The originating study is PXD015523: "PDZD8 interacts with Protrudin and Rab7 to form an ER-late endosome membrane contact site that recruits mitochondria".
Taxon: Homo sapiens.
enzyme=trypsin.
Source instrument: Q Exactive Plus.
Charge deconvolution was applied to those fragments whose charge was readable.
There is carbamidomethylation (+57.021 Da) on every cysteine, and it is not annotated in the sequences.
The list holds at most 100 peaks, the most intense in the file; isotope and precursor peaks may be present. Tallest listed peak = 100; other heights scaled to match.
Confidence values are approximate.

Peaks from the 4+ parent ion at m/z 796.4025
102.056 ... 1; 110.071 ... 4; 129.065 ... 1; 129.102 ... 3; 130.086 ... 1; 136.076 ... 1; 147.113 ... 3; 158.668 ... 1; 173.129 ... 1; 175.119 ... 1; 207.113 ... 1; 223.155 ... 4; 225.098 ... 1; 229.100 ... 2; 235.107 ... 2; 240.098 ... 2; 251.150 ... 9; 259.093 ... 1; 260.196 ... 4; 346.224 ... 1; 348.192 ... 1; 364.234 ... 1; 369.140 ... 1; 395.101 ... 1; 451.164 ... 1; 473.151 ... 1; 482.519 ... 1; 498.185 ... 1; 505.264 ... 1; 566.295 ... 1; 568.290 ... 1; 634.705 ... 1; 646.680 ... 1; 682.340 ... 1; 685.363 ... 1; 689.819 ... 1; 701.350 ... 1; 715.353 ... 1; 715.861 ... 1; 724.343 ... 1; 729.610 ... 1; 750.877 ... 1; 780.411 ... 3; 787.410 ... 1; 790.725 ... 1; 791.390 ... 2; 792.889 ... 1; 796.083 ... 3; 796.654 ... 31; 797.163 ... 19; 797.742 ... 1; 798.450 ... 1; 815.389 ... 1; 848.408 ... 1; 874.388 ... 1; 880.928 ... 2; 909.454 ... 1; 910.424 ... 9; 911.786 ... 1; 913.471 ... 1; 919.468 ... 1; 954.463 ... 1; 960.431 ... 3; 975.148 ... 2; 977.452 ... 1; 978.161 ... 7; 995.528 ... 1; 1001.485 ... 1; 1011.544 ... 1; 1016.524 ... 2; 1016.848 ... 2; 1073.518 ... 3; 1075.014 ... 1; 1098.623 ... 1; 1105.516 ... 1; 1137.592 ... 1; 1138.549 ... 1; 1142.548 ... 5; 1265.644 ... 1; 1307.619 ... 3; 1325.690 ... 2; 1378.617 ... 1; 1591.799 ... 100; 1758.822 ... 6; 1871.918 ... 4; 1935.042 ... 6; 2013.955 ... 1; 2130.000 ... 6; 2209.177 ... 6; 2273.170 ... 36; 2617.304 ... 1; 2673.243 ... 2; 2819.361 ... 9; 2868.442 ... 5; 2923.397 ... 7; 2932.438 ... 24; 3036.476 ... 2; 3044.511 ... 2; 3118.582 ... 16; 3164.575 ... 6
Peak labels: 147.11 is y1 +K | 260.20 is y2 +L | 1098.62 is y9 | 2273.17 is y19 | 2617.30 is y22 +QTD | 2819.36 is y24 +SD | 2932.44 is y25 +L | 978.16 is y25^3 | 251.15 is b2 +HL | 364.23 is b3 +L | 566.30 is b5 +SD | 910.42 is b8 +QTD | 2923.40 is b25 | 3036.48 is b26 +L | 129.10 is y1-18 | 130.09 is y1-17 | 2209.18 is y19-64 | 2868.44 is y25-64 | 346.22 is b3-18 | 223.16 is a2 | 1591.80 is precursor^2 | 102.06 is imm. E | 110.07 is imm. H
Putative peptide: HLLSDQTDPFNRSPLTM(+15.99)DQIRPNTELK
Estimated probability: 60%
Runners-up: other - 40%